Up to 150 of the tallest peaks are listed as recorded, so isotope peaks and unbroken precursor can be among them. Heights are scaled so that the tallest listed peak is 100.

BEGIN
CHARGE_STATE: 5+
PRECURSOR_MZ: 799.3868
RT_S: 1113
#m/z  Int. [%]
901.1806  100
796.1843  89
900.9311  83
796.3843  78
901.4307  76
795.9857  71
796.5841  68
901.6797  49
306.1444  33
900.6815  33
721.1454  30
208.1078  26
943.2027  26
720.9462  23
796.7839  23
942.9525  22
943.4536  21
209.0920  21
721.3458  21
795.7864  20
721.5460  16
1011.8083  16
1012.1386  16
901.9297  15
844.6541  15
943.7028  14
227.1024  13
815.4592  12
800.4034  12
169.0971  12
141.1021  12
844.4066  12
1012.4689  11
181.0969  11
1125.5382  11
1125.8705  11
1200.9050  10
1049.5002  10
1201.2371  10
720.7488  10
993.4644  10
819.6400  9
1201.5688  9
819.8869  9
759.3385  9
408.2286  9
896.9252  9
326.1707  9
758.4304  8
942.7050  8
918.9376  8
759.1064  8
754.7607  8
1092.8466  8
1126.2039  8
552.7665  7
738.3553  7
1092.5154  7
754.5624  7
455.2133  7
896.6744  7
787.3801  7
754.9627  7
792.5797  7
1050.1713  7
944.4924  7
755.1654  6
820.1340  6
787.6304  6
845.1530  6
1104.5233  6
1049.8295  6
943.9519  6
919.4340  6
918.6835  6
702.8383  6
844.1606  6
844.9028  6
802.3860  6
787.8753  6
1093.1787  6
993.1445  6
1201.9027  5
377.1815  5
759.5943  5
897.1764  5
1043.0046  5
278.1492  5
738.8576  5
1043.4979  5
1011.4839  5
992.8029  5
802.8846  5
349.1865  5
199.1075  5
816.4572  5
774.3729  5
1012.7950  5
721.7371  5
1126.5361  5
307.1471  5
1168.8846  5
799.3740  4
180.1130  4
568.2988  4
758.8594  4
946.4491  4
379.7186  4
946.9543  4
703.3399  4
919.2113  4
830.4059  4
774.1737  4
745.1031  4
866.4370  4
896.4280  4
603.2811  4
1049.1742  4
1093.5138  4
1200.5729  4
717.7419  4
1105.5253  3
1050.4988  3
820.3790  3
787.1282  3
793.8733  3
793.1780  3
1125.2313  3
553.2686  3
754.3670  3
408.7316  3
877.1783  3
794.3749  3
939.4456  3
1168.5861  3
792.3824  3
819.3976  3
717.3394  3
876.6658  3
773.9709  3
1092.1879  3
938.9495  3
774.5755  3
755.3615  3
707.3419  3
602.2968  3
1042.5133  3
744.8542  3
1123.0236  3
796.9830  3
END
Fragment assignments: 408.2286 y4 | 758.4304 y7 +PPR | 379.7186 y7^2 | 815.4592 y8 +G | 944.4924 y9 +E | 1104.5233 y10 +C[Carbamidomethyl] | 552.7665 y10^2 | 602.2968 y11^2 +V | 702.8383 y14^2 +SGG | 738.3553 y15^2 +A | 802.3860 y16^2 +Q | 866.4370 y17^2 +K | 946.4491 y18^2 +C[Carbamidomethyl] | 707.3419 y20^3 +EV | 774.3729 y22^3 +SN | 1011.4839 y29^3 | 1049.1742 y30^3 +L | 1092.1879 y31^3 +E | 1200.5729 y34^3 +PEV | 754.3670 y36^5 +PA | 793.8733 y16-NH3^2 | 208.1078 b2-H2O | 209.0920 b2-NH3 | 306.1444 b3-NH3 | 377.1815 b4-NH3 | 603.2811 b6-NH3 | 830.4059 b8-H2O | 993.4644 b19-NH3^2 | 1042.5133 b20-H2O^2 | 1043.0046 b20-NH3^2 | 1123.0236 b21-NH3^2 | 795.7864 prec-H2O^5 | 795.9857 prec-NH3^5 | 326.1707 internal-PEV | 455.2133 internal-PEVE | 568.2988 internal-PEVEL | 307.1471 b3-NH3 isotope | 553.2686 y10^2 isotope | 703.3399 y14^2 isotope | 738.8576 y15^2 isotope | 754.5624 y36^5 isotope | 754.7607 y36^5 2nd isotope | 754.9627 y36^5 3rd isotope | 794.3749 y16-NH3^2 isotope | 796.1843 prec-NH3^5 isotope | 796.3843 prec-NH3^5 2nd isotope | 796.5841 prec-NH3^5 3rd isotope | 802.8846 y16^2 isotope | 816.4572 y8 isotope | 946.9543 y18^2 isotope | 1043.4979 b20-NH3^2 isotope | 1049.5002 y30^3 isotope | 1049.8295 y30^3 2nd isotope | 1050.1713 y30^3 3rd isotope | 1092.5154 y31^3 isotope | 1092.8466 y31^3 2nd isotope | 1093.1787 y31^3 3rd isotope | 1105.5253 y10 isotope | 1200.9050 y34^3 isotope | 1201.2371 y34^3 2nd isotope | 1201.5688 y34^3 3rd isotope
Peptide: QPPAPEVELGPSRGQESNEVC[Carbamidomethyl]KQASGGVC[Carbamidomethyl]EGPPRGKGF 90%
Chemical formula: C167H266N52O58S2
Calculated monoisotopic mass: 3991.8905 Da
Precursor error: +1.8 ppm
Matched intensity: 41%
Bonds covered: 18 of 37
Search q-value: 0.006
Taxon: Mus musculus
Neutral mass: 3991.898 Da

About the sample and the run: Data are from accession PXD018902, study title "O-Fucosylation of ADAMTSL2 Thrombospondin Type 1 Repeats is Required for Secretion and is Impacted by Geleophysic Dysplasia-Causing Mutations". The origin of the sample is Mus musculus. Sample conditions: strain: HEK293T (expression host); material: purified recombinant ADAMTSL2-Myc-6xHis protein. Peptides were produced with chymotrypsin as the protease. The peptide ions were fragmented by HCD; the mass spectrometer was Q Exactive.